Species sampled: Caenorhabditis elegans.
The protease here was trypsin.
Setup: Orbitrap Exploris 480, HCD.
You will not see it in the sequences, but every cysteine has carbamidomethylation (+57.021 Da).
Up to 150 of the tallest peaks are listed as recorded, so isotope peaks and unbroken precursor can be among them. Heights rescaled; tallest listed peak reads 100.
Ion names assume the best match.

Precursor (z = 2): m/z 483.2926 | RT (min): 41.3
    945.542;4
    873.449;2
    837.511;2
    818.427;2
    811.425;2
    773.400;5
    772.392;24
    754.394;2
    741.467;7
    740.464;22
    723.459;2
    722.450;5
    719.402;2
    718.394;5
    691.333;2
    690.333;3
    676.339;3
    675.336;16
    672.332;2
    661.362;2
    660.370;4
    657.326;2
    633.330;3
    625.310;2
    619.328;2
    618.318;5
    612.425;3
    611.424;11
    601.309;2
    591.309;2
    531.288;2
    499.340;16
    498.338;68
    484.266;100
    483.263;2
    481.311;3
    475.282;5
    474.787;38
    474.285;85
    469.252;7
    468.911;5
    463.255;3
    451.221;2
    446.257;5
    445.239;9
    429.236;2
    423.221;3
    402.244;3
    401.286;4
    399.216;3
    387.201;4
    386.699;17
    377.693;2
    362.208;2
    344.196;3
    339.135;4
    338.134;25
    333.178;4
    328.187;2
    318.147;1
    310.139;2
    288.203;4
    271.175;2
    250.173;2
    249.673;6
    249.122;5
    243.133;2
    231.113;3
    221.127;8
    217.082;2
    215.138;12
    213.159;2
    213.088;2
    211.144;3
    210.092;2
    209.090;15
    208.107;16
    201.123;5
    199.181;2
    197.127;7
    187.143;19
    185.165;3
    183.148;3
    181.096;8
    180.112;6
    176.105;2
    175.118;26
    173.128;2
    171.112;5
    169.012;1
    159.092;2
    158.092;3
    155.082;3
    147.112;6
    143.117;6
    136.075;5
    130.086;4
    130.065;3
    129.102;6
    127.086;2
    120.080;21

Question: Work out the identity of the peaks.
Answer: 175.118 [y1 +R], 288.203 [y2 +I], 401.286 [y3 +L], 498.338 [y4 +P], 249.673 [y4^2+], 611.424 [y5 +L], 740.464 [y6 +E], 837.511 [y7 +P], 158.092 [y1-NH3], 271.175 [y2-NH3], 481.311 [y4-NH3], 722.450 [y6-H2O], 208.107 [b2-H2O], 209.090 [b2-NH3], 338.134 [b3-NH3], 451.221 [b4-NH3], 660.370 [b6-H2O], 474.285 [precursor-H2O^2+], 183.148 [internal LP-CO], 211.144 [internal LP], 215.138 [internal EL-CO], 243.133 [internal EL], 210.092 [b2-NH3 isotope], 250.173 [y4^2+ isotope], 339.135 [b3-NH3 isotope], 474.787 [precursor-H2O^2+ isotope], 499.340 [y4 isotope], 612.425 [y5 isotope], 723.459 [y6-H2O isotope], 741.467 [y6 isotope]

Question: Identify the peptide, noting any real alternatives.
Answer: {"QPELPLIR": "99%"}